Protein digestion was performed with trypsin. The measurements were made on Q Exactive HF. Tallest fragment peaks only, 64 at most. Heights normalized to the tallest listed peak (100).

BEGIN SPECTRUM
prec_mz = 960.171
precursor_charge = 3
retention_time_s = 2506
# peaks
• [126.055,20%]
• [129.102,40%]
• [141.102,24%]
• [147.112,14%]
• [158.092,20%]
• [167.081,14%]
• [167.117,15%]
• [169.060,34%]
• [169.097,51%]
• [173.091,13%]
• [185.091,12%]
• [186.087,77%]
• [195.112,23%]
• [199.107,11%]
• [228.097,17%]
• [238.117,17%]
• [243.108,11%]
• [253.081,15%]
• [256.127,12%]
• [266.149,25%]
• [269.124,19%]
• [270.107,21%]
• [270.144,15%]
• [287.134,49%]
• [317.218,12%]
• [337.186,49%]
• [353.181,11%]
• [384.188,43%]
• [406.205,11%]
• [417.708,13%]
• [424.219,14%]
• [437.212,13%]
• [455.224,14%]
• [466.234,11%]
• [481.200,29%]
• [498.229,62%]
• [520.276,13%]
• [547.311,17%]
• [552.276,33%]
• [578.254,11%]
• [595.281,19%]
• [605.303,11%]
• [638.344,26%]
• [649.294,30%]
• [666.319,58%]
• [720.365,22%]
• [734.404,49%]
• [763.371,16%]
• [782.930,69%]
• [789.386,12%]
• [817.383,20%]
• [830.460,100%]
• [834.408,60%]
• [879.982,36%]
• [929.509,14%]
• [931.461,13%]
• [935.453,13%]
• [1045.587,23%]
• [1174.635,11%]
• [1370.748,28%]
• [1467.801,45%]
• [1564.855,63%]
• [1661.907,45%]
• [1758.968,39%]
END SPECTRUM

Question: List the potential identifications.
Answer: NATPAPAPSAQNPPPPPVESKPSVTEAVK
ID confidence: very strong, 99%
Alternative assignments: nothing close

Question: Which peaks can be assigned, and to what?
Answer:
- y1-H2O, 129.10
- int(PA-CO), 141.10
- y1, 147.11
- a2, 158.09
- int(PS-H2O), 167.08
- int(PP-CO), 167.12
- b2-NH3, 169.06
- int(PA), 169.10
- int(AT), 173.09
- int(PS), 185.09
- b2, 186.09
- int(PP), 195.11
- int(TP), 199.11
- int(APS-H2O), 238.12
- int(QN), 243.11
- int(APS), 256.13
- int(PAP), 266.15
- b3-H2O, 269.12
- b3-NH3, 270.11
- int(ATP), 270.14
- b3, 287.13
- y3, 317.22
- int(PAPA), 337.19
- int(PAPS), 353.18
- b4, 384.19
- int(NPPP), 406.21
- int(PAPSA), 424.22
- b5-H2O, 437.21
- b5, 455.22
- int(PSAQN), 498.23
- int(PPPVE), 520.28
- y5, 547.31
- b6, 552.28
- int(PSAQNP), 595.28
- b7-H2O, 605.30
- b8, 720.37
- y14^2, 734.40
- y15^2, 782.93
- b9-H2O, 789.39
- y8, 830.46
- y17^2, 879.98
- y10, 1045.59
- y11, 1174.64
- y13, 1370.75
- y14, 1467.80
- y15, 1564.86
- y16, 1661.91
- y17, 1758.97

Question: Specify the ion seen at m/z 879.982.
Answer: What appears at m/z 879.982 is y17^2, namely the last 17 residues (PPPPPVESKPSVTEAVK), charge 2+.

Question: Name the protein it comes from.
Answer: Protein sum2 (IFM53868_10189, A0ABQ1BDI0, Aspergillus udagawae), residues 246 to 274; the same sequence is also encoded elsewhere (other genes: 5).

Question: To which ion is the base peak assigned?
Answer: The ion y8 gives the peak at m/z 830.460; it corresponds to the last 8 residues (PSVTEAVK), charge 1+.

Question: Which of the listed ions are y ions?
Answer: y1, y3, y5, y8, y10, y11, y13, y14, y15, y16 and y17.